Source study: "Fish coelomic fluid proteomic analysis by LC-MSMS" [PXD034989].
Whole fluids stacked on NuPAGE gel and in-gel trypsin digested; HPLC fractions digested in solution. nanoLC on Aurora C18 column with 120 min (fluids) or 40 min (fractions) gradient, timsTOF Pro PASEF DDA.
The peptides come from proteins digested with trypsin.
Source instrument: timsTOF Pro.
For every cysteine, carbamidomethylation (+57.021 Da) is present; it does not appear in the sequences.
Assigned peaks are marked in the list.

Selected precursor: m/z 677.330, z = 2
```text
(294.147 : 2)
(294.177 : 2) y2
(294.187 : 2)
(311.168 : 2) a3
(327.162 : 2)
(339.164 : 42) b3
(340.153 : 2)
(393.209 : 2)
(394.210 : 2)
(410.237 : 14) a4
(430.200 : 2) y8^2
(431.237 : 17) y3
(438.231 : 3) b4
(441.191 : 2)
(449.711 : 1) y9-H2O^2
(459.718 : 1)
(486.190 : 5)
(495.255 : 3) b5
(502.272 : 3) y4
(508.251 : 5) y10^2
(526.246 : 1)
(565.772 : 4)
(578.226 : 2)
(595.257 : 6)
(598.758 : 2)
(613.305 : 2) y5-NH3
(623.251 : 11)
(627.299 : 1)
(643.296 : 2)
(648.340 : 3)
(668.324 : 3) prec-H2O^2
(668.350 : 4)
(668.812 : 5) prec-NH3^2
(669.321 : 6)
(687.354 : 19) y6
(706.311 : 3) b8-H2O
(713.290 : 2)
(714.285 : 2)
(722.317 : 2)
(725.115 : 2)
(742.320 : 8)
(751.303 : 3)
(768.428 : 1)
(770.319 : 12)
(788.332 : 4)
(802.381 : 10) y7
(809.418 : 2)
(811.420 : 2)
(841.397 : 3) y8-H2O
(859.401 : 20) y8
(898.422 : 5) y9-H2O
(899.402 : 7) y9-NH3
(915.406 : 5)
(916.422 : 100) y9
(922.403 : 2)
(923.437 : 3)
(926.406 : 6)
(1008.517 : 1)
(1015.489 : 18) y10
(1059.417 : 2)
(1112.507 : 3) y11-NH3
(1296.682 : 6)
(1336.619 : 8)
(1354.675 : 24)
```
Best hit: [Gln->pyro-Glu]-QINVGGDGQAHFK
Confidence: 99%
Modified residues: cyclisation to pyroglutamate on the N-terminus
Elemental formula: C59H88N18O19
Monoisotopic mass: 1352.6473 Da
Bond coverage: 8 of 12
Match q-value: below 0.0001
From protein: Alpha-amylase (amy2a, A0A8C9YQW6)
Measured neutral mass: 1352.645 Da
Residues whose order the peaks leave open: Q1-N3, G8-Q9, F12-K13